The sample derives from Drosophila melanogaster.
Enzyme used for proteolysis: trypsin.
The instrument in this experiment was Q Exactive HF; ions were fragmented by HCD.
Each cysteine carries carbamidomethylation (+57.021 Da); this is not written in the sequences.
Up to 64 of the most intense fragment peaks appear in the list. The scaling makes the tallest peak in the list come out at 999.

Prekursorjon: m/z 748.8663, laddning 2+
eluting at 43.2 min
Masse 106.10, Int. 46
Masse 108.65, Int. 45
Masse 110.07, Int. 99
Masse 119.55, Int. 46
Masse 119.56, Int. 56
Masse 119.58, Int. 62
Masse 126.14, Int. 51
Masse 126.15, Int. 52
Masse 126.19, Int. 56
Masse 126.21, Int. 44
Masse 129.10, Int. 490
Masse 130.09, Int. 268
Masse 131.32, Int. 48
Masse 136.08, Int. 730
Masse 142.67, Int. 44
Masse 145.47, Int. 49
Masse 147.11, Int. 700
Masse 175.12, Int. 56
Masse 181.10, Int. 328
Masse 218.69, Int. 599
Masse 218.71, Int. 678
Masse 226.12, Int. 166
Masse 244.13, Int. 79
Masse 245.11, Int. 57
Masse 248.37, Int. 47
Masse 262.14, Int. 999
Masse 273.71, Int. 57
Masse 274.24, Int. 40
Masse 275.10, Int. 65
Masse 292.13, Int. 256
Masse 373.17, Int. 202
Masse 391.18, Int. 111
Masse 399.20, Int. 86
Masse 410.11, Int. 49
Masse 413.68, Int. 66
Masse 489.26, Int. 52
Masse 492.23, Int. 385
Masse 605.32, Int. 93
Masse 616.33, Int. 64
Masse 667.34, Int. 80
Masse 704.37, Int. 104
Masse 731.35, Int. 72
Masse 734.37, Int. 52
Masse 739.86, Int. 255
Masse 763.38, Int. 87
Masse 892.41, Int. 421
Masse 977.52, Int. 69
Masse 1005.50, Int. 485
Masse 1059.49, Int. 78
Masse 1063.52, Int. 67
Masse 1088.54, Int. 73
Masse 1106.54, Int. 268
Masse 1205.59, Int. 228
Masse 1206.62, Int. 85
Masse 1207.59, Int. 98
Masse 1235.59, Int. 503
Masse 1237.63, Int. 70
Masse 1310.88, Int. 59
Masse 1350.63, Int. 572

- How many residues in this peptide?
  It contains 12 residues.

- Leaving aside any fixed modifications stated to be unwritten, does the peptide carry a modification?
  None.

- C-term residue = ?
  K (lysine).

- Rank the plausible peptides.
  YQSIRDEITEDK, probability 0.98

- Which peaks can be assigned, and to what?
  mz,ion
129.10,y1-H2O+
130.09,y1-NH3+
136.08,imm(Y)
147.11,y1+
244.13,y2-H2O+
245.11,y2-NH3+
262.14,y2+
275.10,b2-NH3+
292.13,b2+
373.17,y3-H2O+
391.18,y3+
492.23,y4+
605.32,y5+
667.34,y11++
734.37,y6+
739.86,p-H2O++
763.38,b6+
892.41,b7+
1005.50,b8+
1088.54,b9-H2O+
1106.54,b9+
1205.59,y10+
1207.59,a10+
1235.59,b10+
1350.63,b11+

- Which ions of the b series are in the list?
  b2, b6, b7, b8, b9, b10 and b11.

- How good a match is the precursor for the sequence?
  The m/z should be 748.8650 in theory, so the error is +1.7 ppm.

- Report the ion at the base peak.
  m/z 262.14 corresponds to y2+, i.e. the last 2 residues (DK), charge 1+.

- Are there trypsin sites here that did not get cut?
  1 missed, following R5.